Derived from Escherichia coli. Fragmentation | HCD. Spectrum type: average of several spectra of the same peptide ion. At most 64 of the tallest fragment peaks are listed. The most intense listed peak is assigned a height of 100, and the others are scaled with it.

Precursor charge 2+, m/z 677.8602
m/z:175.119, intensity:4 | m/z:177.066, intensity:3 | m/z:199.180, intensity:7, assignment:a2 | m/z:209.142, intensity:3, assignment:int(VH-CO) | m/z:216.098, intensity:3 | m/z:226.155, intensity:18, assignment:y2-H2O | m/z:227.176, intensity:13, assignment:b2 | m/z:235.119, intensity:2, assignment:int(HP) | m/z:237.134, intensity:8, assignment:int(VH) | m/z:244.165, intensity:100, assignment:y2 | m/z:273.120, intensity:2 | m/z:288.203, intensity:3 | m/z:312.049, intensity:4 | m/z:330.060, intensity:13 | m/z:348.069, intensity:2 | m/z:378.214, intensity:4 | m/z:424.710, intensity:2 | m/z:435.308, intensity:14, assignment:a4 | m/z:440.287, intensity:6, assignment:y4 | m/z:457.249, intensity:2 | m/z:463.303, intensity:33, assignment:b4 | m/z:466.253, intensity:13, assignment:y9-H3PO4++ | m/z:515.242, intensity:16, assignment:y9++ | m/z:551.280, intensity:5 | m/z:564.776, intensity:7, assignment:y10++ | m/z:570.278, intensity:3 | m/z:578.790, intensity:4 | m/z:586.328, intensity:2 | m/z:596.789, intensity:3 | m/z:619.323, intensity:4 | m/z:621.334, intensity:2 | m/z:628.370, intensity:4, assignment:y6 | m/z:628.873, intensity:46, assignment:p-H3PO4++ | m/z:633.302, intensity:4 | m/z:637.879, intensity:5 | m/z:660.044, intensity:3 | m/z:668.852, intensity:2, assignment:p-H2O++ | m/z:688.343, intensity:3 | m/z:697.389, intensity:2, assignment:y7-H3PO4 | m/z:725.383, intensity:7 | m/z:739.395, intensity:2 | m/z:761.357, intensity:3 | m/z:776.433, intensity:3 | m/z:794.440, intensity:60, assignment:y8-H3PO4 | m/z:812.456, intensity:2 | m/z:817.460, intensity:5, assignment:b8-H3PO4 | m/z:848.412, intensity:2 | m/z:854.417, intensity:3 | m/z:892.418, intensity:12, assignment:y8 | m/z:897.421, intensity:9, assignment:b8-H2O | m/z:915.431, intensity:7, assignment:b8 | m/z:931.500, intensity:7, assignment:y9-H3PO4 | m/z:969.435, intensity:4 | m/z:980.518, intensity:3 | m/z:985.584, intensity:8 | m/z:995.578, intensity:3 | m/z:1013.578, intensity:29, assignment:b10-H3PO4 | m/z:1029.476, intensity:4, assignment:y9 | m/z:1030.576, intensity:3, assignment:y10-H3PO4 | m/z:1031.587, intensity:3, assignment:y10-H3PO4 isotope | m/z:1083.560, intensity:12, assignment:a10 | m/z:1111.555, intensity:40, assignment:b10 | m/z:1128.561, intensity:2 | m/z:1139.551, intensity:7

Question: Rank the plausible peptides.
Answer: LLVHPS[+79.9663]TSPVPK
Reliability: very likely

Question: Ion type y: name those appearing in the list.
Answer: y2, y4, y6, y8, y9 and y10.

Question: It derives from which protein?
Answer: Periplasmic oligopeptide-binding protein OppA (oppA, P23843), residues 184 to 195.

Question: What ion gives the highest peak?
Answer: The peak at m/z 244.165 is y2: the last 2 residues (PK), charge 1+.

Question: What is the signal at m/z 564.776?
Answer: m/z 564.776 is assigned as y10++, that is, the last 10 residues (VHPSTSPVPK), charge 2+.